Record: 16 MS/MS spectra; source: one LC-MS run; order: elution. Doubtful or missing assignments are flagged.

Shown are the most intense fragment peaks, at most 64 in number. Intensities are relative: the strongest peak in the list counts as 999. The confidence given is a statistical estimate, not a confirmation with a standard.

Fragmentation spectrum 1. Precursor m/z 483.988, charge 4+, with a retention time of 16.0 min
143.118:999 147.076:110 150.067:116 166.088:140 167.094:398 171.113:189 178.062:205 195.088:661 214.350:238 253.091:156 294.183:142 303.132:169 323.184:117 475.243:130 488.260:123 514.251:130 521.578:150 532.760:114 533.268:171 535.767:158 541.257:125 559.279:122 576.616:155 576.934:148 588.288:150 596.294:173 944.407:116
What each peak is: {"166.088": "y1", "294.183": "y2", "488.260": "y4", "588.288": "y16+++", "171.113": "b2", "559.279": "b6", "541.257": "b10++", "143.118": "a2", "323.184": "int GHK"}
Candidates, best first:
  GLGHGHEQQHGLGHGHKF | fairly confident, 90%

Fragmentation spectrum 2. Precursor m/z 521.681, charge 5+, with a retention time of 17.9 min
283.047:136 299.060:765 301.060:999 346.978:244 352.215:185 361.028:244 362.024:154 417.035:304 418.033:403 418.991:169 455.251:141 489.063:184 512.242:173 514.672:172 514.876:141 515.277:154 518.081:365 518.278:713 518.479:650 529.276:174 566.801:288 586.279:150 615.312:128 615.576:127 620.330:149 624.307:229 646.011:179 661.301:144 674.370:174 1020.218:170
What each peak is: {"352.215": "y6++", "566.801": "y10++", "674.370": "y12++", "586.279": "b4", "529.276": "b8++", "620.330": "b10-H2O++", "518.081": "parent-H2O^5", "518.278": "parent-NH3^5", "518.479": "parent-NH3^5 isotope"}
Candidates, best first:
  REYHTEKLVTSKGDKELRTGKE | tentative, 60%

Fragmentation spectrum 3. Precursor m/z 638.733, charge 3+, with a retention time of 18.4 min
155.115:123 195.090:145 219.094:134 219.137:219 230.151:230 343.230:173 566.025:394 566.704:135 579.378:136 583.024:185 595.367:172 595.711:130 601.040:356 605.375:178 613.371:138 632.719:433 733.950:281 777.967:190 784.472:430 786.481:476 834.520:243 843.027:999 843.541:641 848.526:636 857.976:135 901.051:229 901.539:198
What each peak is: {"219.137": "y2", "579.378": "y9++", "786.481": "y13++", "843.027": "y14++", "230.151": "b2", "343.230": "b3", "784.472": "b13++", "848.526": "b14++", "777.967": "y13-NH3++", "834.520": "y14-NH3++", "632.719": "parent-H2O+++"}
Candidates, best first:
  TKIVSVERREKIKKSL | fairly confident, 90%

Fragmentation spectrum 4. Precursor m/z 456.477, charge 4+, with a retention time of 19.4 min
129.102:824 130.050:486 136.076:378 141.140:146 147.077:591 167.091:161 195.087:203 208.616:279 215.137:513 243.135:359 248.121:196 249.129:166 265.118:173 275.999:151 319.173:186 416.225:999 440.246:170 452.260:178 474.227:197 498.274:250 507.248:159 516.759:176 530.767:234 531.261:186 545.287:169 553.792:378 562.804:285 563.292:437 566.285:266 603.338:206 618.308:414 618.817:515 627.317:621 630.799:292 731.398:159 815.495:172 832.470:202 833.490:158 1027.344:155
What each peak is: {"319.173": "y3", "416.225": "y4", "208.616": "y4++", "563.292": "y5", "474.227": "b9++", "530.767": "b10++", "566.285": "b11++", "630.799": "b12++", "531.261": "b15+++", "545.287": "y5-H2O", "507.248": "y10-NH3++"}
Candidates, best first:
  KESSSHHPGIAEFPSRG | fairly confident, 90%

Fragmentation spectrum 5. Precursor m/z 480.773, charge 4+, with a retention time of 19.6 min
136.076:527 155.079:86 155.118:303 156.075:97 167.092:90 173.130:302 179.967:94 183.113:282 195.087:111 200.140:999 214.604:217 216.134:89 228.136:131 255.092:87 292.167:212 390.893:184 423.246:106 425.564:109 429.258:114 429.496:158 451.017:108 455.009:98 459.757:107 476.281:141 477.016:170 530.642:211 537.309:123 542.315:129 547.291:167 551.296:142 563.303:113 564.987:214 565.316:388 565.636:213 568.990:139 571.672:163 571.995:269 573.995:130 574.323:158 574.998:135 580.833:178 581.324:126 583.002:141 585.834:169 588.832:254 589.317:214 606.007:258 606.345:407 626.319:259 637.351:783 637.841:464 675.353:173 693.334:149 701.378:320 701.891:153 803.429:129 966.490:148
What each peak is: {"547.291": "y5", "675.353": "y6", "803.429": "y7", "966.490": "y8", "588.832": "y10++", "637.351": "y11++", "564.987": "y14+++", "228.136": "b2", "200.140": "a2", "476.281": "parent-H2O++++", "136.076": "imm(Y)"}
Candidates, best first:
  NIYKKPPIYKQRESVG | fairly confident, 90%

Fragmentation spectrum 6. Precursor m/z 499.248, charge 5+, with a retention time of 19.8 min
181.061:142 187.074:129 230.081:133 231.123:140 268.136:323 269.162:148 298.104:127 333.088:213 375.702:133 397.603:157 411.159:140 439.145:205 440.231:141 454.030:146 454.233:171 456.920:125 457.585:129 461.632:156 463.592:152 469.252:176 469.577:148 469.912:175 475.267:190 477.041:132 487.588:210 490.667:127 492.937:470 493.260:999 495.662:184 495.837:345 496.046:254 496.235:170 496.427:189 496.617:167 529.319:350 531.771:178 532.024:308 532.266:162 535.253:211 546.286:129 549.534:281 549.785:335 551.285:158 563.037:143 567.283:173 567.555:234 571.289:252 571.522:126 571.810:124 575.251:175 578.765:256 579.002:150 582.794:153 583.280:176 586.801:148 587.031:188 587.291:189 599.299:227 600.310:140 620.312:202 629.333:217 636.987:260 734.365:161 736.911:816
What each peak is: {"269.162": "y2", "535.253": "y4", "268.136": "y4++", "375.702": "y6++", "551.285": "y13+++", "636.987": "y15+++", "477.041": "y20^5", "298.104": "b3", "620.312": "b11++", "439.145": "b5-NH3", "495.837": "parent-NH3^5"}
Candidates, best first:
  [-17.0265]-QDAASKAWRKNKMDESKHEIH | fairly confident, 90%

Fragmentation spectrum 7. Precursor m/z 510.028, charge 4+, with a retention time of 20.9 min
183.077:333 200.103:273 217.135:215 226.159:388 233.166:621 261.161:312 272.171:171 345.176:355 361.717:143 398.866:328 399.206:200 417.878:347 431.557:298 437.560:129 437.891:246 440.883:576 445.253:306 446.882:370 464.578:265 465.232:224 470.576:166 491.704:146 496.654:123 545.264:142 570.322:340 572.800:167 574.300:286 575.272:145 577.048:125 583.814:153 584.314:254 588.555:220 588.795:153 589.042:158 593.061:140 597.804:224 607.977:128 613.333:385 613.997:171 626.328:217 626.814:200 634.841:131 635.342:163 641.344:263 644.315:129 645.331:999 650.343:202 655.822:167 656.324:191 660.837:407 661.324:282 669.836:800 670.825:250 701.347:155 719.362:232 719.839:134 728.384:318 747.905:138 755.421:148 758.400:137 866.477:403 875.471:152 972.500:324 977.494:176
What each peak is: {"345.176": "y3", "570.322": "y5", "728.384": "y7", "875.471": "y8", "972.500": "y9", "584.314": "y17+++", "613.333": "y18+++", "200.103": "b2", "183.077": "b2-NH3"}
Candidates, best first:
  AQSGPVRSGPKPFSAPKPQT | fairly confident, 90%

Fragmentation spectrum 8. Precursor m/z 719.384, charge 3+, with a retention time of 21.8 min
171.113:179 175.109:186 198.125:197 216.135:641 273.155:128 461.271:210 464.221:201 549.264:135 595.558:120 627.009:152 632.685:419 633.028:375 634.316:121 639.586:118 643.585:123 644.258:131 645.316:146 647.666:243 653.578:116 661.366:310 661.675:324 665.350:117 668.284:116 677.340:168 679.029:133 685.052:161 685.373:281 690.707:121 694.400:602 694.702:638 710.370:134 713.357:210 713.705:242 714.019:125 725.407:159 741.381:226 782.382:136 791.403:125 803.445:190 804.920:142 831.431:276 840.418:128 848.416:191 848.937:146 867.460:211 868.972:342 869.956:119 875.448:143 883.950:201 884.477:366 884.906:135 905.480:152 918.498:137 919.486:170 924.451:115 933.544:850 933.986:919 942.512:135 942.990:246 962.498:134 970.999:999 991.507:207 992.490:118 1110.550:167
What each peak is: {"175.109": "y2", "461.271": "y5", "918.498": "y9", "868.972": "y17++", "942.512": "y18++", "970.999": "y19++", "216.135": "b2", "273.155": "b3", "1110.550": "b11", "677.340": "b13++", "741.381": "b14++", "991.507": "b19++", "831.431": "y16-H2O++", "933.986": "y18-NH3++", "962.498": "y19-NH3++", "198.125": "b2-H2O", "713.705": "parent-NH3+++"}
Candidates, best first:
  SKGFGGKYGIDKDKVDKSAVG | fairly confident, 90%

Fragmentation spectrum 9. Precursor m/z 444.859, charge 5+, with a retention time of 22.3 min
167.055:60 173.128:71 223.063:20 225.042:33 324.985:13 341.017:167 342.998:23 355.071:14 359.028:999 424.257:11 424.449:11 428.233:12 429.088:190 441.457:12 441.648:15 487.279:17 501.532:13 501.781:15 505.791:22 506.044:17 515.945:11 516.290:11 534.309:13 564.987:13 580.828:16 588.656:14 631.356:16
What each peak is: {"564.987": "y14+++", "588.656": "y15+++", "631.356": "y16+++", "580.828": "b10++", "173.128": "a2", "441.457": "parent-NH3^5"}
Candidates, best first:
  SLKKAFSRQNIEKKMNKLG | tentative, 60%

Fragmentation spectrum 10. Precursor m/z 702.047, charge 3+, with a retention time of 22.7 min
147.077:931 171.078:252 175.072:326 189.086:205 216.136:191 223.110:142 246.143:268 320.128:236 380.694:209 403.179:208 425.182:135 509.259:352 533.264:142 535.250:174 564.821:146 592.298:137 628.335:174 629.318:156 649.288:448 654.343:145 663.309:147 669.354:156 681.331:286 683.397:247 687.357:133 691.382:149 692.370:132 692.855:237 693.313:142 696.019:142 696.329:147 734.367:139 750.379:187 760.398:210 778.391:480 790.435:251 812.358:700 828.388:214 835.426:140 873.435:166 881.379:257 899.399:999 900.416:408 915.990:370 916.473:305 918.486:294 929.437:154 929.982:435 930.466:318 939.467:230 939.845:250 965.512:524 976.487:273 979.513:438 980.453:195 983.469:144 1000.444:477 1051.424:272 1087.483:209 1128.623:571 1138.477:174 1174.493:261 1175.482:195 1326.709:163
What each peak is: {"147.077": "y1", "246.143": "y2", "790.435": "y7", "918.486": "y8", "1128.623": "y10", "564.821": "y10++", "1326.709": "y12", "509.259": "b4", "778.391": "b7", "976.487": "b9", "873.435": "b16++", "929.982": "b17++", "979.513": "b18++", "965.512": "y18-H2O++", "760.398": "b7-H2O", "380.694": "b7-H2O++", "692.370": "b13-H2O++", "692.855": "b13-NH3++"}
Candidates, best first:
  RHSQPATPTPLQSRTSIVQ | fairly confident, 90%

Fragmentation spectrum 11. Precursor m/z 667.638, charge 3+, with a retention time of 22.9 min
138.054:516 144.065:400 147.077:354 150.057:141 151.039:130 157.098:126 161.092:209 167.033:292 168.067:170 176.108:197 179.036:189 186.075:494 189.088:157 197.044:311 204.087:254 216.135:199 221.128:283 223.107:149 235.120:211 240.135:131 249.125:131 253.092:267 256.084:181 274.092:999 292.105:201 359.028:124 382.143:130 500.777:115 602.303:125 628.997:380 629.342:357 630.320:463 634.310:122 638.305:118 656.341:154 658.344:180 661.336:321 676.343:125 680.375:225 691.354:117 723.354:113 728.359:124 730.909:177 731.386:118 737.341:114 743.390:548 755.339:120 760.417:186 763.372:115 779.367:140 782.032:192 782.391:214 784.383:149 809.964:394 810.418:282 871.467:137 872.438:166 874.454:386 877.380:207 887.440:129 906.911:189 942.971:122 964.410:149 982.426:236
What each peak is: {"150.057": "y1", "656.341": "y5", "743.390": "y6", "906.911": "y15++", "189.088": "b2", "982.426": "b9", "737.341": "b13++", "964.410": "b9-H2O", "161.092": "a2"}
Candidates, best first:
  TSYNRGDSTFESKSYKM | fairly confident, 90%

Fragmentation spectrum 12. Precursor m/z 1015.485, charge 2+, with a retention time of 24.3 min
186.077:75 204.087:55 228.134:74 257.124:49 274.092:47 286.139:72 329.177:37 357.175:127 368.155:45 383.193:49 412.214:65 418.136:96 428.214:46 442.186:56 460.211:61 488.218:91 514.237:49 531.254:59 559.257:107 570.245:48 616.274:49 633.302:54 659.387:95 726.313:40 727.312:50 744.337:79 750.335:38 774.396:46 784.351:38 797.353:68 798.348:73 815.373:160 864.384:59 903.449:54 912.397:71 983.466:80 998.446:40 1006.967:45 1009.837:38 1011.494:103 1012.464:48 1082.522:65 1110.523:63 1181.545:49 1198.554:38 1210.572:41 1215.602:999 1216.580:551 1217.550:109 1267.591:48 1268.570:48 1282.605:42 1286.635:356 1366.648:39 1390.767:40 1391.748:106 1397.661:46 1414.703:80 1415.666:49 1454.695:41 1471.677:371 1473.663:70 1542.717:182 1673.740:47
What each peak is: {"659.387": "y6", "774.396": "y7", "903.449": "y8", "1215.602": "y11", "1286.635": "y12", "1414.703": "y13", "228.134": "b3", "357.175": "b4", "488.218": "b5", "559.257": "b6", "616.274": "b7", "744.337": "b8", "815.373": "b9", "1198.554": "y11-NH3", "1397.661": "y13-NH3", "1454.695": "y14-NH3", "726.313": "b8-H2O", "727.312": "b8-NH3", "797.353": "b9-H2O", "798.348": "b9-NH3", "1006.967": "parent-NH3++", "257.124": "int AGQ", "286.139": "int GVE"}
Candidates, best first:
  AGVEMAGQAPSQEDRAQVVS | confident, 99%

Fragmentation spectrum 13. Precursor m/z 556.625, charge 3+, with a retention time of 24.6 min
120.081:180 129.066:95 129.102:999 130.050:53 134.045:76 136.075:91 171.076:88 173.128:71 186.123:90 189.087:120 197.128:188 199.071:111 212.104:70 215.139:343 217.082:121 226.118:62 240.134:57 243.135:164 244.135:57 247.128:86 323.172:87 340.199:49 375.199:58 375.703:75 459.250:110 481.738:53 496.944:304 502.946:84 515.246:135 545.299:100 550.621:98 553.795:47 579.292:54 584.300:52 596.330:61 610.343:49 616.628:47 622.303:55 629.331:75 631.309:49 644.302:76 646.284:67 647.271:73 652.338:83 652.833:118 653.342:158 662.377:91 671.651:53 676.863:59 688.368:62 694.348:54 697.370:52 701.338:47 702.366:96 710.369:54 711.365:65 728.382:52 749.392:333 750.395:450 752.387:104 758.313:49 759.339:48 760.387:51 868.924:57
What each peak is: {"134.045": "y1", "247.128": "y2", "584.300": "y11++", "676.863": "y13++", "217.082": "b2", "629.331": "b7", "728.382": "b8", "711.365": "b14++", "199.071": "b2-H2O", "481.738": "b10-H2O++", "652.833": "b13-H2O++", "702.366": "b14-H2O++", "189.087": "a2", "550.621": "parent-H2O+++"}
Candidates, best first:
  ESVGKGAVHDVKDVLD | fairly confident, 90%

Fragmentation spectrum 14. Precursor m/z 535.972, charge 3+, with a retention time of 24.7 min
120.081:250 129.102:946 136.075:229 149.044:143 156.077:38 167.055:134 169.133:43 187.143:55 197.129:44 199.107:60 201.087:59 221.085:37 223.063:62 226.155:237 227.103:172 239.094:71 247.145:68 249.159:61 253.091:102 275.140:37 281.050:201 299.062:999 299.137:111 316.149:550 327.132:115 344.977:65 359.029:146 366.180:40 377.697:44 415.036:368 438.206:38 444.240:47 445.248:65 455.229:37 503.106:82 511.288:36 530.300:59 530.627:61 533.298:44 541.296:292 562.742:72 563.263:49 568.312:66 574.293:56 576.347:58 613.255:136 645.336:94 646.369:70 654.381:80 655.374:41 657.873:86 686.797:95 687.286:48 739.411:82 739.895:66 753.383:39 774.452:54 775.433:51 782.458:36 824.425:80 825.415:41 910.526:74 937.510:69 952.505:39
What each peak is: {"316.149": "y3", "444.240": "y4", "541.296": "y5", "654.381": "y6", "910.526": "y9", "576.347": "y11++", "657.873": "y12++", "739.411": "y13++", "455.229": "b3", "568.312": "b4", "753.383": "b6", "824.425": "b7", "533.298": "b9++", "201.087": "y2-H2O", "511.288": "y10-NH3++", "275.140": "b2-NH3", "438.206": "b3-NH3", "530.300": "parent-NH3+++", "136.075": "imm(Y)"}
Candidates, best first:
  KYYLQGAKIPKPEA | confident, 99%

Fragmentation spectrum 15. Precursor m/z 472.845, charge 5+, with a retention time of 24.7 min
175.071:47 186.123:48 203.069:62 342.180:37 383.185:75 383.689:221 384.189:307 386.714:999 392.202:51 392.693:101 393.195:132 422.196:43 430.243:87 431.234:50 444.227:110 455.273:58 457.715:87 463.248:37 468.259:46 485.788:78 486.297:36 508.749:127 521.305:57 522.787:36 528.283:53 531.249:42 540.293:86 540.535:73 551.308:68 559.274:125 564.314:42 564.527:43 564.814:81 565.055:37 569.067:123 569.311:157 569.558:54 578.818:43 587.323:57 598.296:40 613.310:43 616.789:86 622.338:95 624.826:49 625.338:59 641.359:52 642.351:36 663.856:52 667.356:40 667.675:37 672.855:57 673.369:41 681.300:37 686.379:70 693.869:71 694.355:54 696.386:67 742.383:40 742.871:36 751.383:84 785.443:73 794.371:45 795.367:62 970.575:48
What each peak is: {"430.243": "y4", "386.714": "y6++", "444.227": "y7++", "508.749": "y8++", "559.274": "y9++", "616.789": "y10++", "681.300": "y11++", "667.356": "y16+++", "203.069": "b2", "564.814": "b10++", "622.338": "b11++", "672.855": "b12++", "569.311": "y5-NH3", "663.856": "b12-H2O++", "175.071": "a2"}
Candidates, best first:
  SDASKKRLIEDTEDWRPRTG | fairly confident, 90%

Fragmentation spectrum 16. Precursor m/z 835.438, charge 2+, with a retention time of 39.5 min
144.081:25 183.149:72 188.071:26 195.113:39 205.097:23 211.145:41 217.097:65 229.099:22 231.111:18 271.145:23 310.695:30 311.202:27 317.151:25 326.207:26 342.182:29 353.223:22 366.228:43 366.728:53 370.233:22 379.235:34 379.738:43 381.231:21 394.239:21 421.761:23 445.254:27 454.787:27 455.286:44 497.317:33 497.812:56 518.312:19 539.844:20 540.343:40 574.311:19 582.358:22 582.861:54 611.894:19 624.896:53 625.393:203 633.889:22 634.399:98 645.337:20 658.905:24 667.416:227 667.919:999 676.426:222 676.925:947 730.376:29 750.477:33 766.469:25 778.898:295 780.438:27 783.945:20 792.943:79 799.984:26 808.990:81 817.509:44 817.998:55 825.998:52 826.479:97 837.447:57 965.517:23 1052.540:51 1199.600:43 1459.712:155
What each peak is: {"326.207": "y3", "780.438": "y7", "837.447": "y8", "965.517": "y9", "1052.540": "y10", "1199.600": "y11", "1459.712": "y13", "730.376": "y13++", "778.898": "y14++", "211.145": "b2", "183.149": "a2"}
Candidates, best first:
  LPPYFSQGPSNRPPI | confident, 99%

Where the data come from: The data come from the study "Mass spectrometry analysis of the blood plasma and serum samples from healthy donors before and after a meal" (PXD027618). Sample from Homo sapiens. Recorded for this sample: material: blood serum; clinical group: healthy; extract: endogenous peptides (below 10 kDa ultrafiltrate, C18 desalted). Keep in mind that nobody digested this sample with a protease before measuring it. Acquisition instrument: Q Exactive HF.